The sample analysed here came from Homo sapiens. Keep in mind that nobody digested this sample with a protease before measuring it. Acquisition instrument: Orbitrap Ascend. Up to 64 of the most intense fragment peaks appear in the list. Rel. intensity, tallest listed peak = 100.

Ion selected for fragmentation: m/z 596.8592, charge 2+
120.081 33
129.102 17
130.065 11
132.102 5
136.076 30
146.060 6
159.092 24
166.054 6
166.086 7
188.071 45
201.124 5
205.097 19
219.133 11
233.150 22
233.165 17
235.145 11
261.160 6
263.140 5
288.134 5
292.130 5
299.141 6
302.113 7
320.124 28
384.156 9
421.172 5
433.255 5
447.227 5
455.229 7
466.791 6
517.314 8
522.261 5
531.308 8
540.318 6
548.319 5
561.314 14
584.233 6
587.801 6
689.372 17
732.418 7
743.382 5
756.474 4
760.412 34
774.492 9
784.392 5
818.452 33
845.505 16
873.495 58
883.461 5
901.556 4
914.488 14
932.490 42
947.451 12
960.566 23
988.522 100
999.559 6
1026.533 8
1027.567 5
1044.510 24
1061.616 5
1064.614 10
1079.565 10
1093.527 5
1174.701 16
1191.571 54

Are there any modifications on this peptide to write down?
No.

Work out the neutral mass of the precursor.
Evaluating 2 × (m/z − 1.00728) gives 1191.704 Da.

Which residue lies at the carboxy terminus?
Leucine or isoleucine [L/I].

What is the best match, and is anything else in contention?
KYQKLLWTI
Conf.: 99%
Other contenders: none close

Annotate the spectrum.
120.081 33 none
129.102 17 none
130.065 11 none
132.102 5 y1+
136.076 30 immonium Y
146.060 6 none
159.092 24 immonium W
166.054 6 none
166.086 7 none
188.071 45 none
201.124 5 none
205.097 19 none
219.133 11 none
233.150 22 y2+
233.165 17 none
235.145 11 none
261.160 6 none
263.140 5 none
288.134 5 none
292.130 5 none
299.141 6 none
302.113 7 none
320.124 28 none
384.156 9 none
421.172 5 none
433.255 5 none
447.227 5 none
455.229 7 none
466.791 6 none
517.314 8 none
522.261 5 none
531.308 8 b8++
540.318 6 none
548.319 5 b4+
561.314 14 none
584.233 6 none
587.801 6 none
689.372 17 none
732.418 7 none
743.382 5 none
756.474 4 b6-H2O+
760.412 34 none
774.492 9 b6+
784.392 5 none
818.452 33 none
845.505 16 none
873.495 58 none
883.461 5 none
901.556 4 y7+
914.488 14 none
932.490 42 none
947.451 12 none
960.566 23 b7+
988.522 100 none
999.559 6 none
1026.533 8 none
1027.567 5 none
1044.510 24 none
1061.616 5 b8+
1064.614 10 y8+
1079.565 10 none
1093.527 5 none
1174.701 16 none
1191.571 54 none
Looks chimeric with: RYLQQALDW [z=2] - 205.097 -> y1+; 320.124 -> y2+; 433.255 -> b3+; 561.314 -> b4+; 689.372 -> b5+; 760.412 -> b6+; 873.495 -> b7+; 988.522 -> b8+